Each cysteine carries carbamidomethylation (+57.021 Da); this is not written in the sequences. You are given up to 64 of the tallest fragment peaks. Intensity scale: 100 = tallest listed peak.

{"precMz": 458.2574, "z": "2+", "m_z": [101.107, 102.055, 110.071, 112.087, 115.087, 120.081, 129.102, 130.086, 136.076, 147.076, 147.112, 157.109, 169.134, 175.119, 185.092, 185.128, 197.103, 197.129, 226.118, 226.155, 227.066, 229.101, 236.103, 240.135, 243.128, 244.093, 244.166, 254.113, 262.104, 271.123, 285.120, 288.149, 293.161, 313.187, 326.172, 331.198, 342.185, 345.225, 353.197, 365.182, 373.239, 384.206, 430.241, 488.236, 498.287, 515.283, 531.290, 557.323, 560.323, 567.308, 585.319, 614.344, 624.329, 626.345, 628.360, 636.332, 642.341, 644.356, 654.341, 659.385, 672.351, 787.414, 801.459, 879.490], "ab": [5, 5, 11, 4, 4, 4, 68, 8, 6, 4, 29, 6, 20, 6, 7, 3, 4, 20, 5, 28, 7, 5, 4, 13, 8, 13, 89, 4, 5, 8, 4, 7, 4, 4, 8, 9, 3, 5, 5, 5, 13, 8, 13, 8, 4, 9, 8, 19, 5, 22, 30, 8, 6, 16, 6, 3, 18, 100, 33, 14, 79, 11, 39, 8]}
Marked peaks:
644.356  a6
244.166  y2
672.351  b6
129.102  y1-18
654.341  b6-18
585.319  b5
147.112  y1
226.155  y2-18
567.308  b5-18
557.323  a5
373.239  a3
331.198  y3
515.283  y5
130.086  y1-17
384.206  b3-17
271.123  b2-17
288.149  b2
101.107  immonium K
498.287  b4
112.087  immonium R-17
293.161  b5^2
313.187  y3-18
342.185  int. MLP
Candidate: RMLPSSPK [99%]
Modified residues: none
Calculated mass: 914.5008 Da
Error: -0.6 ppm
Matched intensity: 62%
Bonds covered: 6 of 7
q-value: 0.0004
Organism: Caenorhabditis elegans
Neutral mass: 914.500 Da

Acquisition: Organism of origin: Caenorhabditis elegans. Recorded for this sample: strain: syp-4::ha(ie29); gfp::cosa-1(meIs8); genotype: HA-tagged SYP-4, GFP-tagged COSA-1; material: meiotic nuclei from germline; time: young adult (48 hours after L1); medium: peptone-enriched nematode growth medium with E. coli OP50; treatment: bait: anti-HA antibody (SYP-4::HA); extract: anti-HA immunoprecipitation, in-gel digestion. The protein sample was treated with chymotrypsin for digestion.